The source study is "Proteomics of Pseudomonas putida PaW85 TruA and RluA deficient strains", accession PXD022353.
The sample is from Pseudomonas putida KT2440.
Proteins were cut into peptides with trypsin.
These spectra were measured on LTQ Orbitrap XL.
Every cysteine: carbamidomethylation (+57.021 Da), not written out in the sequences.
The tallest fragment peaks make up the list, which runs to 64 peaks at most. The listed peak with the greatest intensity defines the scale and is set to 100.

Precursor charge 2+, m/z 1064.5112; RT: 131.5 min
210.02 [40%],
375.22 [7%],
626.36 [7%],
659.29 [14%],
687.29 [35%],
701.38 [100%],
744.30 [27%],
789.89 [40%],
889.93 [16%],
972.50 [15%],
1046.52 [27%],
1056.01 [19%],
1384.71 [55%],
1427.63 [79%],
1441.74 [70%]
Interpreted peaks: y3 +VEK = 375.22, y6 +PTQ = 701.38, y9 +AAE = 972.50, y13 = 1384.71, y14 +G = 1441.74, y15++ +H = 789.89, y17++ +AE = 889.93, b5 = 687.29, b6 +G = 744.30, b13 = 1427.63, a5 = 659.29, p-NH3++ = 1056.01
Suggested sequence: WYAEHGPAMLAAEPTQVEK, probability 0.90
Formula: C96H142N24O29S
Calculated mass: 2127.0095 Da
Precursor mass error: -0.8 ppm
Cleavages seen: 7 of 18
Neutral mass: 2127.008 Da
Order not shown by the fragments: W1-Y2, A3-E4, P7-L10, A11-E13, P14-Q16, V17-K19